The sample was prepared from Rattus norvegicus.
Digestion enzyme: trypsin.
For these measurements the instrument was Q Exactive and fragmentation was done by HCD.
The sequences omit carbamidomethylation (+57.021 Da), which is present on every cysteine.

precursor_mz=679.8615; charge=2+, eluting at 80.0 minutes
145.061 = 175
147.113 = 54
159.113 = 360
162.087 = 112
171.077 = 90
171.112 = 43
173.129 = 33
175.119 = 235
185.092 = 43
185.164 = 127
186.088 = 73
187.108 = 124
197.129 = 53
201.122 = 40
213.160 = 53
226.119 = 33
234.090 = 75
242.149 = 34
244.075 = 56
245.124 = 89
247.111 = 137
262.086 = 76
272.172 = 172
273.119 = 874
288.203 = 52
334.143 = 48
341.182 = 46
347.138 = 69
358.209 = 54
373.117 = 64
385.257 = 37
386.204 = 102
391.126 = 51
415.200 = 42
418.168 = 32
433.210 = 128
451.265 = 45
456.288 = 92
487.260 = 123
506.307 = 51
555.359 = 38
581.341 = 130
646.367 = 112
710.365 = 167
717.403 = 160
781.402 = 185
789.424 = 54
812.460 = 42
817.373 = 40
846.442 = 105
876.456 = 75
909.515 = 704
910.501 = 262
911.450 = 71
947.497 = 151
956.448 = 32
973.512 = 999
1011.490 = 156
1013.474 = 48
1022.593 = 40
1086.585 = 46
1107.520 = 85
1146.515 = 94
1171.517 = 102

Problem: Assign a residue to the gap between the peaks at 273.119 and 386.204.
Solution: Observed difference: 113.085. Matching residue: leucine or isoleucine (L/I). Residue mass: 113.084.

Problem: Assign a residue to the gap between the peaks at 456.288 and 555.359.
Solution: gap=99.071; residue=valine (V); residue mass=99.068

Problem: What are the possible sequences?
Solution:
1. SGQLPSSM[Oxidation]VALPR [99%]

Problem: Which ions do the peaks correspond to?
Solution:
- 145.061: b(2)
- 175.119: y(1)
- 245.124: a(3)
- 272.172: y(2)
- 273.119: b(3)
- 334.143: int. SM[Oxidation]V
- 358.209: a(4)
- 385.257: y(3)
- 386.204: b(4)
- 456.288: y(4)
- 487.260: y(9)^2+
- 555.359: y(5)
- 789.424: y(7)
- 812.460: y(8)-CH4SO
- 876.456: y(8)
- 909.515: y(9)-CH4SO
- 956.448: b(10)-H2O
- 973.512: y(9)
- 1022.593: y(10)-CH4SO
- 1086.585: y(10)

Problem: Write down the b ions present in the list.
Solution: b2, b3 and b4.

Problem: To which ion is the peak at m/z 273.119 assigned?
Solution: The ion b(3) gives the peak at m/z 273.119; it corresponds to the first 3 residues (SGQ), charge 1+.

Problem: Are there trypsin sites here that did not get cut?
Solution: There are none.

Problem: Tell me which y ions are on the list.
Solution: y1, y2, y3, y4, y5, y7, y8, y9 and y10.